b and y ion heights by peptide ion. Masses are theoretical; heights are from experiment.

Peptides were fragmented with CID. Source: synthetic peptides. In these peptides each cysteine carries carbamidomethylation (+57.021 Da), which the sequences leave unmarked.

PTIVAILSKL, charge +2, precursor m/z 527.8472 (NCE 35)
199.108   8 = b2, 260.197   7 = y2, 312.192   12 = b3, 347.229   14 = y3
411.260   17 = b4, 428.797   3 = y8++, 460.313   29 = y4, 462.300   10 = b9++
479.321   2 = y9++, 482.297   21 = b5, 573.397   17 = y5, 595.381   100 = b6
644.434   35 = y6, 708.465   19 = b7, 743.503   36 = y7, 795.497   20 = b8
856.587   40 = y8, 923.592   27 = b9, 957.634   11 = y9

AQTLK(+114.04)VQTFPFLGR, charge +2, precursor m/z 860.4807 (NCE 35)
301.151   2 = b3, 345.224   4 = y3, 414.235   2 = b4, 492.293   4 = y4
566.311   2 = b9++, 589.346   100 = y5, 653.867   8 = y10++, 656.373   20 = b5
710.409   13 = y11++, 736.414   37 = y6, 744.914   1 = b12++, 755.441   25 = b6
760.933   25 = y12++, 773.425   2 = b13++, 824.962   2 = y13++, 837.462   36 = y7
883.500   7 = b7, 965.520   53 = y8, 984.547   15 = b8, 1064.589   51 = y9
1131.616   45 = b9, 1228.668   2 = b10, 1306.727   20 = y10, 1375.737   4 = b11
1419.811   4 = y11, 1488.821   13 = b12, 1520.858   4 = y12, 1545.842   3 = b13

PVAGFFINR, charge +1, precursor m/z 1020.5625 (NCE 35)
325.187   6 = b4, 402.246   5 = y3, 472.255   43 = b5, 549.314   11 = y4
619.324   100 = b6, 696.383   16 = y5, 732.408   52 = b7, 753.404   18 = y6
824.441   19 = y7, 846.451   35 = b8, 923.510   6 = y8

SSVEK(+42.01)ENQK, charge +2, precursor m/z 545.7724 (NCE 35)
175.071   7 = b2, 259.632   1 = y4++, 274.140   6 = b3, 275.171   10 = y2
287.148   2 = b5++, 351.669   3 = b6++, 389.214   37 = y3, 403.182   31 = b4
408.690   9 = b7++, 409.206   8 = y6++, 458.740   100 = y7++, 472.720   12 = b8++
502.256   20 = y8++, 518.257   83 = y4, 573.288   26 = b5, 688.362   68 = y5
702.330   27 = b6, 816.373   13 = b7, 817.405   86 = y6, 916.473   13 = y7
944.432   25 = b8

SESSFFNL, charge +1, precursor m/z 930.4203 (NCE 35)
304.114   15 = b3, 391.146   2 = b4, 393.213   24 = y3, 538.214   43 = b5
540.282   27 = y4, 627.314   18 = y5, 685.283   100 = b6, 714.346   61 = y6
799.326   98 = b7

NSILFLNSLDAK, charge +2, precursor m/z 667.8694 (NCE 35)
202.082   3 = b2, 218.150   6 = y2, 315.166   45 = b3, 324.172   2 = y6++
333.177   25 = y3, 428.250   32 = b4, 446.261   11 = y4, 454.248   2 = y8++
510.790   4 = y9++, 533.293   18 = y5, 567.332   15 = y10++, 575.319   21 = b5
610.848   6 = y11++, 647.336   52 = y6, 688.403   17 = b6, 760.420   52 = y7
802.446   8 = b7, 889.478   8 = b8, 907.488   94 = y8, 1002.562   20 = b9
1020.572   100 = y9, 1117.589   15 = b10, 1133.656   16 = y10, 1188.626   11 = b11

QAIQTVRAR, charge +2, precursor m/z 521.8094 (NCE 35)
175.119   97 = y1, 200.103   32 = b2, 246.156   44 = y2, 251.166   3 = y4++
301.690   5 = y5++, 313.187   67 = b3, 365.720   30 = y6++, 399.235   6 = b7++
402.257   24 = y3, 422.262   100 = y7++, 434.754   35 = b8++, 441.246   27 = b4
457.780   87 = y8++, 501.326   36 = y4, 542.293   22 = b5, 602.373   67 = y5
641.362   3 = b6, 730.432   60 = y6, 797.463   33 = b7, 843.516   40 = y7
868.500   86 = b8, 914.553   3 = y8